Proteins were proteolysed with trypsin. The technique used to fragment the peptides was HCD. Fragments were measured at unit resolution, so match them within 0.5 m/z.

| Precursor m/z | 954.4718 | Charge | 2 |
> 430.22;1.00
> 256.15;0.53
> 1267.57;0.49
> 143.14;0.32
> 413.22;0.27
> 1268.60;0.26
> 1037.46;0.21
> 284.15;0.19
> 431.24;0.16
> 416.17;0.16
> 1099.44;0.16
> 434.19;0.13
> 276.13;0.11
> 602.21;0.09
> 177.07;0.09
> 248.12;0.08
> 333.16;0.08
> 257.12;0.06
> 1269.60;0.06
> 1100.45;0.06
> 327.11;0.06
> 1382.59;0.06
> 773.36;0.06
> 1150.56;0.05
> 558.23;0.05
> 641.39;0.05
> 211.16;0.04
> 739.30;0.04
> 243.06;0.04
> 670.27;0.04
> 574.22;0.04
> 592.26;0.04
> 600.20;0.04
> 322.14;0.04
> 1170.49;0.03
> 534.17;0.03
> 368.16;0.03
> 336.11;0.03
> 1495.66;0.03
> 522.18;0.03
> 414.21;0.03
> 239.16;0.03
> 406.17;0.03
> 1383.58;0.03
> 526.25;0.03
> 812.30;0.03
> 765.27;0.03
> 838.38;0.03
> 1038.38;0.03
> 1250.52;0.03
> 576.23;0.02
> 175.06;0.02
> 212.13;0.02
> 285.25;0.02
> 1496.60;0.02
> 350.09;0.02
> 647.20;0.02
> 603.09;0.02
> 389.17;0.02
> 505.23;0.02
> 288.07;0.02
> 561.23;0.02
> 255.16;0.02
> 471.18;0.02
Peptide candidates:
1. (cam)-LLELDPAPNDEVDPGTR (fair)
Peak assignments: y1 at 175.06 | y2 at 276.13 | y3 at 333.16 | y4 at 430.22 | y7 at 773.36 | y10 at 1099.44 | y11 at 1170.49 | y12 at 1267.57 | y13 at 1382.59 | y14 at 1495.66 | b2 at 284.15 | b3 at 413.22 | b4 at 526.25 | b5 at 641.39 | y12-NH3 at 1250.52 | a1 at 143.14 | a2 at 256.15 | b3 iso1 at 414.21 | y4 iso1 at 431.24 | y10 iso1 at 1100.45 | y12 iso1 at 1268.60 | y13 iso1 at 1383.58 | y14 iso1 at 1496.60